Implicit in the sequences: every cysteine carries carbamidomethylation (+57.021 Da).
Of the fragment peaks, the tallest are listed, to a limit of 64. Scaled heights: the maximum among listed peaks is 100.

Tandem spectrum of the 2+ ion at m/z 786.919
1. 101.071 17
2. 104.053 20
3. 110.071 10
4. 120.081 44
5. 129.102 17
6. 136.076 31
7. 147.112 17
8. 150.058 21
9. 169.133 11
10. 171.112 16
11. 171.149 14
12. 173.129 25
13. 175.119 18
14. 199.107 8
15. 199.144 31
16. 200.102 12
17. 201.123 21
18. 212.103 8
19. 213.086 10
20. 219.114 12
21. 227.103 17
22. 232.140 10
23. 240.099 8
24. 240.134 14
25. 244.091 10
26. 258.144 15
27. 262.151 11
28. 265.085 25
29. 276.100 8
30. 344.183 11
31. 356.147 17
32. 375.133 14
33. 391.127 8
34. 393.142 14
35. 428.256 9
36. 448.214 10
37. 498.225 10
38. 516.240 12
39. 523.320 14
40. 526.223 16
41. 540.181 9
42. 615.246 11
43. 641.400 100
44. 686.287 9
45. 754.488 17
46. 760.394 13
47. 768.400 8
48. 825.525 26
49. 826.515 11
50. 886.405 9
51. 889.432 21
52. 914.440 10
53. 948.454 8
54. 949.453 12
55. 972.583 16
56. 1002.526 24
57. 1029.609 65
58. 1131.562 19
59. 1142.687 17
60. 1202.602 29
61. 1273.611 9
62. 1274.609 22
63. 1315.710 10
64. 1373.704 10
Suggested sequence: VASIAELEQALADSR 50% or VASIAELEQAIADSR 50%
Neutral mass: 1571.823 Da
Ions assigned, taking the likeliest candidate: 175.119: y1, 262.151: y2, 448.214: y4, 760.394: y7, 889.432: y8, 1002.526: y9, 1131.562: y10, 1202.602: y11, 171.112: b2, 258.144: b3, 240.134: b3-H2O, 101.071: immonium Q

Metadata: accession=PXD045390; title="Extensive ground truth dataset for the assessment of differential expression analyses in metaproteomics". Proteolysis was carried out with trypsin. Instrument = Orbitrap Exploris 480; fragmentation = HCD.